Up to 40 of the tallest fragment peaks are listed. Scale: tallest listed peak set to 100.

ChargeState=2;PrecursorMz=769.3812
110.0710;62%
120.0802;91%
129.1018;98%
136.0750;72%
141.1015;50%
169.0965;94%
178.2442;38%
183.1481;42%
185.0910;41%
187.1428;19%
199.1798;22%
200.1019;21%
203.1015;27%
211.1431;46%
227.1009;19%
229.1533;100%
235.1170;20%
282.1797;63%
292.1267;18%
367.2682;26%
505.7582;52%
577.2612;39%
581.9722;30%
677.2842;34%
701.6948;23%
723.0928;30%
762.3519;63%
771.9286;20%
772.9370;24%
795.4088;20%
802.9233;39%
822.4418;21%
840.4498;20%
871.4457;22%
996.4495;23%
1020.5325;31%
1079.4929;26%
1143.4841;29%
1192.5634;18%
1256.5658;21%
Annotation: b2 169.0965 | Imm-F 120.0802 | Imm-Y 136.0750 | b3 282.1797 | y6 762.3519 | Imm-H 110.0710 | b9^2 505.7582 | a2 141.1015 | y9 1143.4841 | y9-CH4SO 1079.4929 | y8 996.4495 | y2-H2O 200.1019 | y10 1256.5658 | y10-CH4SO 1192.5634
Possible peptides:
* APIIM[Oxidation]SFPHFYQA	0.99
PTMs: oxidation on M5; Formula: C74H104N16O18S; Theoretical neutral mass: 1536.7435 Da; Precursor error: +2.8 ppm; Bonds covered: 6 of 12; Protein: Lysosome membrane protein 2 (SCARB2, Q14108); Organism: Homo sapiens; Residues whose order the peaks leave open: A1-P2, S6-F7, P8-H9, F10-A13

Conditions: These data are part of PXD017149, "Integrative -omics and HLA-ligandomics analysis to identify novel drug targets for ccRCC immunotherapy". Origin (species): Homo sapiens. The peptides were measured without protease digestion. Tandem mass spectra were obtained on LTQ Orbitrap by means of HCD fragmentation.